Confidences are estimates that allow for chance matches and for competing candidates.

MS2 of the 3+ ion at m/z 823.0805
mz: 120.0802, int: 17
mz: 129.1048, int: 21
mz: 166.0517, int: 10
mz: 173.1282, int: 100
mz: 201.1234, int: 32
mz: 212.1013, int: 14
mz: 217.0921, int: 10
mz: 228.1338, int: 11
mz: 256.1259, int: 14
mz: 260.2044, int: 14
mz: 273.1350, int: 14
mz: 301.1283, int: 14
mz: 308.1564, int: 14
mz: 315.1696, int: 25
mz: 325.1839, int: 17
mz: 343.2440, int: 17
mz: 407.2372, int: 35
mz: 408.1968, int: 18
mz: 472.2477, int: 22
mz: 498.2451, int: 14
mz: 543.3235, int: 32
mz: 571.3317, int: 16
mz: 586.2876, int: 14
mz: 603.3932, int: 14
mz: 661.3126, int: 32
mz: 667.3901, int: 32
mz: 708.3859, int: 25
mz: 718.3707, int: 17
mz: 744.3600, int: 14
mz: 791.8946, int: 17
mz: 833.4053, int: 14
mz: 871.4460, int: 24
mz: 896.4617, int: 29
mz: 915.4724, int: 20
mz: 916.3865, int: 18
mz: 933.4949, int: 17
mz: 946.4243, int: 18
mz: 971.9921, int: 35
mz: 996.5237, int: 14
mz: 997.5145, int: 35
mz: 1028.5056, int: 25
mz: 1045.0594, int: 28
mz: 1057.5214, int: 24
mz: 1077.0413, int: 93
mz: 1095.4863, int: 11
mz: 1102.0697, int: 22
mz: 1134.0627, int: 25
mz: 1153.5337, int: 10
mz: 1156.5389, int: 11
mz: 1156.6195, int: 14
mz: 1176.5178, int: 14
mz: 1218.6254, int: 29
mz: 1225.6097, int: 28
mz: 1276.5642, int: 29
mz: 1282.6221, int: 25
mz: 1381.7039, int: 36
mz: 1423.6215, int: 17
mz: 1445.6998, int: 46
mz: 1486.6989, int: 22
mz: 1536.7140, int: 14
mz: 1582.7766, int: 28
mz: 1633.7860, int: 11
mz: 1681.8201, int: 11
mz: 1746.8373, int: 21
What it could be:
1. SINPLGGFVHYGEVTNDFLM[+15.9949]LK (low, 50%)
2. SINPLGGFVHYGEVTNDFIM[+15.9949]LK (low, 50%)
Leucine and isoleucine cannot be told apart here.
Ions assigned (best match):
  173.1282 a2
  1077.0413 y19^2+
  1445.6998 y12
  1381.7039 y12-CH4SO
  997.5145 y8
  407.2372 y3
  667.3901 y5
  201.1234 b2
  896.4617 y7
  1225.6097 y10
  1582.7766 y13
  1028.5056 y18^2+
  1134.0627 y20^2+
  1282.6221 y11
  315.1696 b3
  1102.0697 y20-CH4SO^2+
  408.1968 int FLM[+15.9949]
  120.0802 Imm-F
  791.8946 y13^2+
  212.1013 int NP
  301.1283 int HY
  273.1350 int HY-CO
  228.1338 int IN
  1681.8201 y14

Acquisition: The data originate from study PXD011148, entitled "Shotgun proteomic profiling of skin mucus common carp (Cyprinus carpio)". Origin (species): Cyprinus carpio. Sample details: material: skin mucus; treatment: Ichthyophthirius multifiliis exposure by cohabitation; time: 9 days post-exposure; group: exposed 9 days. The protein sample was treated with trypsin for digestion. Instrument for these spectra: TripleTOF 5600.